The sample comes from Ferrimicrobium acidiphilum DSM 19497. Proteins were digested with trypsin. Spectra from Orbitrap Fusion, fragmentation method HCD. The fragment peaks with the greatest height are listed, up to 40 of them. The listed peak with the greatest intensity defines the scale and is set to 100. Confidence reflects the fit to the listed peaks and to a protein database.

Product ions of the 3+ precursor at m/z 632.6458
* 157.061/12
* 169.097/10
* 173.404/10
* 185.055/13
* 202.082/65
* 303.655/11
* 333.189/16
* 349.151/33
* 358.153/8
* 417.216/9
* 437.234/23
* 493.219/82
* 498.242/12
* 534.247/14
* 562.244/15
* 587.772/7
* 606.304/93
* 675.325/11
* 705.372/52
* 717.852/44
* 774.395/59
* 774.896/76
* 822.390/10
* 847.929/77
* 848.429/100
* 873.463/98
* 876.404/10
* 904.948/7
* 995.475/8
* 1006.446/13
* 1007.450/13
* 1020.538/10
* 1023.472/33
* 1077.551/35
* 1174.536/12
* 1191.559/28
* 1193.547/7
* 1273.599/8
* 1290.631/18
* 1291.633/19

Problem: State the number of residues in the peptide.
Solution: 17 residues in total.

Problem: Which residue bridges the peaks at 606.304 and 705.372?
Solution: Gap 99.068: valine (V), residue mass 99.068.

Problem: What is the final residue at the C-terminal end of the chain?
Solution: Arginine, R.

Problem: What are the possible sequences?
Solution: SNFLGYHGFPAVIC(cam)ASR
Conf.: 99%

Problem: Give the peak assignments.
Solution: 848.43 = y15++ M+1, 873.46 = y8+, 606.30 = y5+, 493.22 = y4+, 847.93 = y15++, 774.90 = y14++ M+1, 202.08 = b2+, 774.40 = y14++, 705.37 = y6+, 717.85 = y13++, 1077.55 = y10+, 1023.47 = b9+, 349.15 = b3+, 1191.56 = b11+, 437.23 = y8++, 1291.63 = b12+ M+1, 1290.63 = b12+, 333.19 = y3+, 185.06 = b2-NH3+, 1007.45 = b9-NH3+ M+1, 1006.45 = b9-NH3+, 1174.54 = b11-NH3+, 303.66 = y5++, 169.10 = int PA, 876.40 = b8+, 1020.54 = y9+, 358.15 = int GYH, 995.48 = a9+, 1273.60 = b12-NH3+, 587.77 = b11-NH3++, 904.95 = y16++

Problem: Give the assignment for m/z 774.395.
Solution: m/z 774.395 = y14++; the last 14 residues (LGYHGFPAVICASR), charge 2+.

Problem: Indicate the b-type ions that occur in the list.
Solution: b2, b3, b8, b9, b11 and b12.